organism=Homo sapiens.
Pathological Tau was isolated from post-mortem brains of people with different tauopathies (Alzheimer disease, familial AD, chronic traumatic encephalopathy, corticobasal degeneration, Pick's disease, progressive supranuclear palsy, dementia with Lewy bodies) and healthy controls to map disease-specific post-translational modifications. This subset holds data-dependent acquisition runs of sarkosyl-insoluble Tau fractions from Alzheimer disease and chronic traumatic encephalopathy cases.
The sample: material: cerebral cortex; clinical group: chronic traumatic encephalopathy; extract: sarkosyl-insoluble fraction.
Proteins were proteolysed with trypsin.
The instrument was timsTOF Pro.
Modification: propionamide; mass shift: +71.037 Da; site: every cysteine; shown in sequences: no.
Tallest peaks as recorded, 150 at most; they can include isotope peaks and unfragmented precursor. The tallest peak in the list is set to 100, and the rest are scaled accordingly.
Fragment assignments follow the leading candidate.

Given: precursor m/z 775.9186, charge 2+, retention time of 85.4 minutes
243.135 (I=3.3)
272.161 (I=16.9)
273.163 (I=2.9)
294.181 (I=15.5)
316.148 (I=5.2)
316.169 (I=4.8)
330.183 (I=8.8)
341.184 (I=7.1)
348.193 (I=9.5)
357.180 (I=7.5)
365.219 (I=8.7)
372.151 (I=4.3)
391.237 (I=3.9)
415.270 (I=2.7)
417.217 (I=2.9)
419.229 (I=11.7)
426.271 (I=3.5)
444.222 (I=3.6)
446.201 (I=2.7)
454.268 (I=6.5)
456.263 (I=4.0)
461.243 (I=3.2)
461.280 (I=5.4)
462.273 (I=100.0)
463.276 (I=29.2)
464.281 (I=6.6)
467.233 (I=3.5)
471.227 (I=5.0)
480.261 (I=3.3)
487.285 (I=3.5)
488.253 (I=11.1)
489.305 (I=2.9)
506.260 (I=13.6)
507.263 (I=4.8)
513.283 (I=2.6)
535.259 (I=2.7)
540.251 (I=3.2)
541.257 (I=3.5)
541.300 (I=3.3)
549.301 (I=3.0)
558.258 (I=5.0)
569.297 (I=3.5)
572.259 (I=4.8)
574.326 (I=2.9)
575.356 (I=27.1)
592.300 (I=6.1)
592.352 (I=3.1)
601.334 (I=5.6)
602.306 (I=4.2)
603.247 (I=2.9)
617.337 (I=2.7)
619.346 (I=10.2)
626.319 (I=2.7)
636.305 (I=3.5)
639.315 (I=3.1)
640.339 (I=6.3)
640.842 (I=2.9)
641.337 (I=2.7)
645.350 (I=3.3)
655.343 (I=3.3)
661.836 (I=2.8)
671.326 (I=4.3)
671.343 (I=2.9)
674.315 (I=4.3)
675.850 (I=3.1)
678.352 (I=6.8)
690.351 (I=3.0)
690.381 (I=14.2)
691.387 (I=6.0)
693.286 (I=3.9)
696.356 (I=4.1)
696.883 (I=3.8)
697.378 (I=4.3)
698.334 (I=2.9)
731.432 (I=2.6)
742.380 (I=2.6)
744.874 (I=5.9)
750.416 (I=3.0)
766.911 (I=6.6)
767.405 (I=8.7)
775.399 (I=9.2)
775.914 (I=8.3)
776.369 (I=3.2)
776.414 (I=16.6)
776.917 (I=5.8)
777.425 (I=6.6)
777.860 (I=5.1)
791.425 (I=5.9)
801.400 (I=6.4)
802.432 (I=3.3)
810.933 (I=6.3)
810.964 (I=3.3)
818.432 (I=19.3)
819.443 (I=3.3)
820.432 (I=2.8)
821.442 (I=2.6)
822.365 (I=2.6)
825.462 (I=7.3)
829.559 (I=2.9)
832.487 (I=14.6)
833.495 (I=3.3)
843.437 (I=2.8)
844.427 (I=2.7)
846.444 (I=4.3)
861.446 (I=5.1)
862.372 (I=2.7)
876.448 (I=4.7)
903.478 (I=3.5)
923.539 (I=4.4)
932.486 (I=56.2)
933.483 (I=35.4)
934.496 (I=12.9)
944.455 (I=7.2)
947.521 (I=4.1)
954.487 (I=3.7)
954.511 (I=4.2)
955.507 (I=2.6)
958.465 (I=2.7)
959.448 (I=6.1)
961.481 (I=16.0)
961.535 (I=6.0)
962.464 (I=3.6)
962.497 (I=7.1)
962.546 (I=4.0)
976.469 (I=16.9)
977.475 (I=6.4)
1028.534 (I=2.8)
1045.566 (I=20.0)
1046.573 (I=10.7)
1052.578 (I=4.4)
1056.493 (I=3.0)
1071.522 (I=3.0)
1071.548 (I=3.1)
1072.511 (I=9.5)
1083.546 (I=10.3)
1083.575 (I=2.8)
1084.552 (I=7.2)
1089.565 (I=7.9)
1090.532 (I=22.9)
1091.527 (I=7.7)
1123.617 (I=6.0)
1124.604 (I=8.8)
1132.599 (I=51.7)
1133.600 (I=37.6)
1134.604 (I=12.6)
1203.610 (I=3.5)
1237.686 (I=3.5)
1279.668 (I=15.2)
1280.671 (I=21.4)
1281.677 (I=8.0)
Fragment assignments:
294.181 y2
365.219 y3
462.273 y4
575.356 y5
690.381 y6
818.432 y7
932.486 y8
1045.566 y9
1132.599 y10
1279.668 y11
640.339 y11²⁺
696.883 y12²⁺
272.161 b3
419.229 b4
506.260 b5
619.346 b6
861.446 b8
976.469 b9
1089.565 b10
348.193 y3-NH3
1028.534 y9-NH3
488.253 b5-H2O
601.334 b6-H2O
843.437 b8-H2O
844.427 b8-NH3
958.465 b9-H2O
959.448 b9-NH3
1071.548 b10-H2O
391.237 a4
766.911 parent-H2O²⁺
767.405 parent-NH3²⁺
775.914 parent²⁺
461.280 int. LFSL
273.163 b3 M+1
463.276 y4 M+1
464.281 y4 M+2
507.263 b5 M+1
640.842 y11²⁺ M+1
691.387 y6 M+1
697.378 y12²⁺ M+1
819.443 y7 M+1
933.483 y8 M+1
977.475 b9 M+1
1046.573 y9 M+1
1133.600 y10 M+1
1134.604 y10 M+2
1280.671 y11 M+1
1281.677 y11 M+2
Rank 1: TGLFSLNQDIPAFK
Confidence: 0.99
Modified residues: none; Molecular formula: C72H111N17O21; Monoisotopic mass: 1549.8140 Da; Precursor error: +5.5 ppm; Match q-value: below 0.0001; Species: Homo sapiens; Precursor neutral mass: 1549.823 Da; Cleavage: one end was not made by the enzyme; Residues the ladder does not order: T1-G2, F13-K14